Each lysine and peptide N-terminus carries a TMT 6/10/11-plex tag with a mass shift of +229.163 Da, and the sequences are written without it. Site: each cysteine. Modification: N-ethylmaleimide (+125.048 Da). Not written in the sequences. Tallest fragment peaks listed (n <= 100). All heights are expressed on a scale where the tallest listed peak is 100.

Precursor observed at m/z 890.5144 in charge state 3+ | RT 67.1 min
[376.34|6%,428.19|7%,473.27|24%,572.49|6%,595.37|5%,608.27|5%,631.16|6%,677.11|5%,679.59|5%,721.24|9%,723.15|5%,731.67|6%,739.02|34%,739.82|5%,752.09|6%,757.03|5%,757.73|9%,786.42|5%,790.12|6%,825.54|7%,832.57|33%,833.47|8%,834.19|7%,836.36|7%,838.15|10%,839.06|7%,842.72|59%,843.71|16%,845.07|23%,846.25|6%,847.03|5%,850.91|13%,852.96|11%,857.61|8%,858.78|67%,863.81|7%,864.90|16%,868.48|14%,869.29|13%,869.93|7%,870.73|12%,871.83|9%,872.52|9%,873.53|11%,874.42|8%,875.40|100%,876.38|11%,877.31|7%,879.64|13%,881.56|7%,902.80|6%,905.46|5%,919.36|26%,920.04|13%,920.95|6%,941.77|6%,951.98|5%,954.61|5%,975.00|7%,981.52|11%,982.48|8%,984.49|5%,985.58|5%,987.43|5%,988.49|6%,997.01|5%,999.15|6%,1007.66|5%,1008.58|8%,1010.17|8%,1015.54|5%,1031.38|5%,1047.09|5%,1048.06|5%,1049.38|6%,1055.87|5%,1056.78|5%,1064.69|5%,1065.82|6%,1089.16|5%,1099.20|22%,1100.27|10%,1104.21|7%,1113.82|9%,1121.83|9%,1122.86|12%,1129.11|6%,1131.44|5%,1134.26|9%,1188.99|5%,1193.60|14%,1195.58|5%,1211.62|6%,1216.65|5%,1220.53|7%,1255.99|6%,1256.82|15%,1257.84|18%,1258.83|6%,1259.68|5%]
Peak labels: y1 = 376.34, y2 = 473.27, y5 = 832.57, y9²⁺ = 739.02, y11²⁺ = 845.07, y13²⁺ = 975.00, b4 = 608.27, b5 = 721.24, b6 = 868.48, b7 = 981.52, b9 = 1193.60, b13²⁺ = 919.36, b16²⁺ = 1099.20, y5 13C = 833.47, b7 13C = 982.48
Potential peptides: {"SGAYLFLPDSEAKPYVPK": 0.99}
Modifications: only the fixed ones
Precursor error: +4.8 ppm
Share of listed intensity explained: 23%
Bond coverage: 8 of 17
Protein: Alpha-mannosidase 2x (Man2a2, Q8BRK9)

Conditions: The material is from Mus musculus. The peptides result from digestion with trypsin. Which instrument and fragmentation? LTQ Orbitrap Velos and CID. The fragment scans are low resolution (about ±0.5 m/z).